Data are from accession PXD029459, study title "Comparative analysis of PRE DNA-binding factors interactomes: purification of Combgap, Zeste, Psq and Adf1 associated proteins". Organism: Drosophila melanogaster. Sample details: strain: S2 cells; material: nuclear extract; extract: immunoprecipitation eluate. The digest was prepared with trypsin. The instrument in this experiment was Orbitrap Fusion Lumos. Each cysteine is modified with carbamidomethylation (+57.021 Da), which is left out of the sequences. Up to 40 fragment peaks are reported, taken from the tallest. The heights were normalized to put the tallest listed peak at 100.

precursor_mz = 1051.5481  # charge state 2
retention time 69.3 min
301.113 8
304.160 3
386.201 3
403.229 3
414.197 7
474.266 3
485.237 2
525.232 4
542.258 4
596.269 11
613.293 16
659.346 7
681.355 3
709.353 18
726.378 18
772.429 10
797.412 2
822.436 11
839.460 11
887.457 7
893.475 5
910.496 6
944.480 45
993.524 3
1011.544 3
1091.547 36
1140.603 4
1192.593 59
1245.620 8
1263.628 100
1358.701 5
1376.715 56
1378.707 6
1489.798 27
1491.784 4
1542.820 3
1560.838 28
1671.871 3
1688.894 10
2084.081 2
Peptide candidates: {"DANLQALIATFGDINAAVER": "almost certain, 99%"}
Formula: C91H148N26O31
Theoretical neutral mass: 2101.0804 Da
Precursor mass error: +0.6 ppm
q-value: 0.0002
Labelled peaks: 304.160: y2, 403.229: y3, 474.266: y4, 659.346: y6, 772.429: y7, 887.457: y8, 944.480: y9, 1091.547: y10, 1192.593: y11, 1263.628: y12, 1376.715: y13, 1489.798: y14, 1560.838: y15, 1688.894: y16, 301.113: b3, 414.197: b4, 542.258: b5, 613.293: b6, 726.378: b7, 839.460: b8, 910.496: b9, 1011.544: b10, 386.201: y3-NH3, 1245.620: y12-H2O, 1358.701: y13-H2O, 1542.820: y15-H2O, 1671.871: y16-NH3, 525.232: b5-NH3, 596.269: b6-NH3, 709.353: b7-NH3, 822.436: b8-NH3, 893.475: b9-NH3, 1140.603: b11-H2O